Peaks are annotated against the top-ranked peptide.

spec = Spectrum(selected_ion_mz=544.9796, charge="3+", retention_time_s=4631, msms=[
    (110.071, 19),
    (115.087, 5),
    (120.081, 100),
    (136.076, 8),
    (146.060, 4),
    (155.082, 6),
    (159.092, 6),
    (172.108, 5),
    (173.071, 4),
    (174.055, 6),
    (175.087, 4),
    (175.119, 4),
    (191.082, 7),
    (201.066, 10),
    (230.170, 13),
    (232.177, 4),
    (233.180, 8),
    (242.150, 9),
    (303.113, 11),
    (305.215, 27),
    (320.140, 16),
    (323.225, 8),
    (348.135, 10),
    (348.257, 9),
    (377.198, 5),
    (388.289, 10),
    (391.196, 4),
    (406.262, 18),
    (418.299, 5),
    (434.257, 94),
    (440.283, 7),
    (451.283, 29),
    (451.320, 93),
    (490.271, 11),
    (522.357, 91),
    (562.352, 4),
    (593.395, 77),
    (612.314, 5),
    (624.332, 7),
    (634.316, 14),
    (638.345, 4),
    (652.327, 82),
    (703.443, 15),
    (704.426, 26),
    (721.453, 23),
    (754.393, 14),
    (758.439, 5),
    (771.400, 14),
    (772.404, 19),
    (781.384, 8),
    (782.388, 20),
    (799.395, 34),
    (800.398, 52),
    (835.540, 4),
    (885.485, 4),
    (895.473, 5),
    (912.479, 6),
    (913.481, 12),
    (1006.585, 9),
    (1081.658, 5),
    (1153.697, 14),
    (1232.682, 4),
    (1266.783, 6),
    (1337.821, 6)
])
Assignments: [(120.08, "immonium F"), (159.09, "immonium W"), (242.15, "internal-LQ"), (305.22, "cleaved tag"), (406.26, "a1"), (434.26, "b1"), (451.32, "y1"), (522.36, "y2"), (593.40, "y3"), (624.33, "a2"), (634.32, "b2-H2O"), (652.33, "b2"), (703.44, "y4-H2O"), (704.43, "y4-NH3"), (721.45, "y4"), (771.40, "a3"), (781.38, "b3-H2O"), (799.40, "b3"), (912.48, "b4")]
Call: [TMTpro]-EW[Dioxidation]FLQAAK[TMTpro] [probable, 90%]
Intensity explained: 64% | From protein: Glucose-6-phosphate isomerase (Gpi, Q6P6V0) | Order not fixed by the main ion series: none

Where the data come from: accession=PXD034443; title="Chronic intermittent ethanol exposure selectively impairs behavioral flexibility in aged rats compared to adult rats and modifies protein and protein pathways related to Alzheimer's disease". The sample was taken from Rattus norvegicus. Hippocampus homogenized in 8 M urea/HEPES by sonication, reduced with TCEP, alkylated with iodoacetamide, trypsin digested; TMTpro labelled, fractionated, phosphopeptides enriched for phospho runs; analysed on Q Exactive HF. Sample conditions: material: hippocampus; time: aged (70 weeks old at start); tmt mix: ethanol gavage and water gavage rats; fraction: 15. For digestion, trypsin was used. MS instrument: Q Exactive HF.